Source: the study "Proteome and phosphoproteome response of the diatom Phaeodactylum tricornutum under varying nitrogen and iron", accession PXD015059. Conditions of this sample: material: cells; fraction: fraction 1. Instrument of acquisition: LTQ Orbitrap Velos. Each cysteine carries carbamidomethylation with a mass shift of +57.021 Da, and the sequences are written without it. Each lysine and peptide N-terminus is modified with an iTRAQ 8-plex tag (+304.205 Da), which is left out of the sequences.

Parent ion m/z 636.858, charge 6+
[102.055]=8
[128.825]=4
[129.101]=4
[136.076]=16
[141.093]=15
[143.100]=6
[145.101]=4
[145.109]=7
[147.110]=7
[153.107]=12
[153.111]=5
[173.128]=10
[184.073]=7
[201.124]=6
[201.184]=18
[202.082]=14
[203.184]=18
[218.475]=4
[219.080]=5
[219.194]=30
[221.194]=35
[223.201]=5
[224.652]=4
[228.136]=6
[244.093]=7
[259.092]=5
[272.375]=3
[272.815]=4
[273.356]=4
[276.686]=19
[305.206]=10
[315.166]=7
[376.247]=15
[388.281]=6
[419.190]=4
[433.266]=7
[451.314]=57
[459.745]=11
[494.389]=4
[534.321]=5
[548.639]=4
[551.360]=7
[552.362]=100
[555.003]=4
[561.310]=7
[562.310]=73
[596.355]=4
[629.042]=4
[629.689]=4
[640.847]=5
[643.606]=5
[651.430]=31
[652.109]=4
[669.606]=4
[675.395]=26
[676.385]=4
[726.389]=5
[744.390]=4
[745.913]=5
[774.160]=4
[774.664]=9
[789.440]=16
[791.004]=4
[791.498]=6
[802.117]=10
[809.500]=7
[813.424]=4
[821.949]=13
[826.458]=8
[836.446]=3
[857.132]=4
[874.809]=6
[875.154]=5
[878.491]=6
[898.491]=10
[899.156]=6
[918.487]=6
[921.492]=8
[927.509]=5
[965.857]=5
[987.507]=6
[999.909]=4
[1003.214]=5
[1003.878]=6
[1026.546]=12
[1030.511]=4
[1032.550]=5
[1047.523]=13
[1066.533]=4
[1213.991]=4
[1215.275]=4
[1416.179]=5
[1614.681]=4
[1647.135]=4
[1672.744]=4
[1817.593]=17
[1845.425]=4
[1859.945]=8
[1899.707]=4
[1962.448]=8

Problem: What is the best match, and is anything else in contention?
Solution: AGELNEEYKLTDKAM[Oxidation]ASINSAVTK (prob. 0.99)

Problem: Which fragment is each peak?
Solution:
y2 552.362
b3 562.310
y1 451.314
y3 651.430
b4 675.395
y2^2+ 276.686
immonium Y 136.076
b5 789.440
b1 376.247
internal NS 202.082
b9^2+ 821.949
b7 1047.523
b13^3+ 802.117
b16^3+ 898.491
internal SI-CO 173.128
immonium E 102.055
b2 433.266
internal NS-H2O 184.073
y5 809.500
internal NE 244.093
internal SIN 315.166
b6 918.487
y5-H2O 791.498
internal LN 228.136
internal SI 201.124
b10^2+ 878.491
b15^3+ 874.809
a3 534.321
b19^3+ 1003.214
internal AM[Oxidation] 219.080
internal EE 259.092
b15^3+ 13C 875.154
b17^3+ 927.509
b9-NH3^2+ 813.424
b7-NH3 1030.511
internal M[Oxidation]ASI 419.190

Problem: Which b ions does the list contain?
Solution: b1, b2, b3, b4, b5, b6, b7, b9, b10, b13, b15, b16, b17 and b19.